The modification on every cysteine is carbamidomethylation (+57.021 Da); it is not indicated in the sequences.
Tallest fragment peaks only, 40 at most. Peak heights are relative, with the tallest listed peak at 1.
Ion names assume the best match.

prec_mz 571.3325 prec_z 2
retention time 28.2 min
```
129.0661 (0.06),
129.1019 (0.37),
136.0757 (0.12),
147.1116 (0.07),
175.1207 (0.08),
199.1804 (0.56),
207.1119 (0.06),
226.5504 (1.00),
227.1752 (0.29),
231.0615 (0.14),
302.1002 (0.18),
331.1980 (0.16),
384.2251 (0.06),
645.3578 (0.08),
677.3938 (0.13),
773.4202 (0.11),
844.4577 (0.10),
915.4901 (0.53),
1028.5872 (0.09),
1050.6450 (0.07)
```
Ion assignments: 199.1804 = a2, 915.4901 = y8, 129.1019 = y1-H2O, 227.1752 = b2, 773.4202 = y6, 844.4577 = y7, 1028.5872 = y9, 645.3578 = y5, 147.1116 = y1, 384.2251 = LAAQ internal
Assignment: LLAAQQQLEK
Confidence: 0.99
Formula: C50H88N14O16; Precursor error: +0.2 ppm; Share of listed intensity explained: 53%; Cleavages seen: 6 of 9; Residues the ladder does not order: Q6-E9

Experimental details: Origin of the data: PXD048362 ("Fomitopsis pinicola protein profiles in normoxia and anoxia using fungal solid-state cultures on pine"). Derived from Fomitopsis pinicola. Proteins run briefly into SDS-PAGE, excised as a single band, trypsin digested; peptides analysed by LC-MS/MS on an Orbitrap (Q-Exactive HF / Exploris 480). The enzyme used for digestion was trypsin. Acquisition instrument: Orbitrap Exploris 480.